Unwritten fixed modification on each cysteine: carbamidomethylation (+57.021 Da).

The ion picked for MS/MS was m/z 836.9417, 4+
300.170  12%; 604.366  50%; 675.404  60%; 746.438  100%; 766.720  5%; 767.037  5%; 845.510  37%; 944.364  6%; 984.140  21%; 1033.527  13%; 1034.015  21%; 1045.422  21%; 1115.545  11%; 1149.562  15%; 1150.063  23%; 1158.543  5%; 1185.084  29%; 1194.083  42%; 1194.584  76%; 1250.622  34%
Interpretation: LWLEEGGAKPAFVSGHSLGEYSALVAAGSISLK [40%] / LWLEEGGAKPAFVSGHSLGEYSALVAAGSLSLK [15%]
The sequence fits with Ile and with Leu.
Precursor neutral mass: 3343.738 Da
Marked peaks for the first candidate: b2 300.170; y6 604.366; y7 675.404; y8 746.438; y9 845.510; b20++ 1033.527; b22-H2O++ 1149.562; b22-NH3++ 1150.063; b23-H2O++ 1185.084; b23++ 1194.083; b23++ isotope 1194.584; b24++ 1250.622

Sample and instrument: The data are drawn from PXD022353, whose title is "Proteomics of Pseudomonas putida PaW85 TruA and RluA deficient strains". Species of origin: Pseudomonas putida KT2440. Experimental condition: strain: PaW85 (KT2440 isogenic); material: whole cells; genotype: wild type; medium: M9 glucose + casamino acids; time: mid-log phase. Enzyme used for proteolysis: trypsin. Instrument used: LTQ Orbitrap XL.